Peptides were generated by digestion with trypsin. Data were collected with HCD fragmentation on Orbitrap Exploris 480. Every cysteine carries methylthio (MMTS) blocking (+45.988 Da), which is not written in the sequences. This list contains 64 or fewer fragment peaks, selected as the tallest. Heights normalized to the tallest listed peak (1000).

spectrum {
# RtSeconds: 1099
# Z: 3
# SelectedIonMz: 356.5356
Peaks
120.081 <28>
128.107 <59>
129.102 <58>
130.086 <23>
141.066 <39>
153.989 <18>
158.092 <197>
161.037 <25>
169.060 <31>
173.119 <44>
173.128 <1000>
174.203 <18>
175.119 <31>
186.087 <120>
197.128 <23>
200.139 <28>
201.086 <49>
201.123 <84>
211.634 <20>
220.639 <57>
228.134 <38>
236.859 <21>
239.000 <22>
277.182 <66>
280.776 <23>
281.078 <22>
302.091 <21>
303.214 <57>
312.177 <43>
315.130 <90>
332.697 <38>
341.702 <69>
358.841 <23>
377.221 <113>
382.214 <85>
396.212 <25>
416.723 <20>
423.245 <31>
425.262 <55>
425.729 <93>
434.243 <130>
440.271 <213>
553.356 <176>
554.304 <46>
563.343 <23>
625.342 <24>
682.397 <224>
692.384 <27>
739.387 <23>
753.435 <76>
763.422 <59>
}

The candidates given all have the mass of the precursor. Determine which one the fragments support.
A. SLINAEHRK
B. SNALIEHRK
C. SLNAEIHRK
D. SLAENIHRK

Option C: SLNAEIHRK.

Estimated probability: 99%
Labelled peaks:
ion	m/z
y1-H2O	129.102
y1-NH3	130.086
int NA-CO	158.092
a2	173.128
int NA	186.087
int LN-CO	200.139
int AE	201.086
b2	201.123
y3²⁺	220.639
int LN	228.134
y4²⁺	277.182
y2	303.214
int NAE	315.130
y5-H2O²⁺	332.697
y5²⁺	341.702
y6²⁺	377.221
y3-NH3	423.245
y7-NH3²⁺	425.729
y7²⁺	434.243
y3	440.271
y4	553.356
y5	682.397
y6	753.435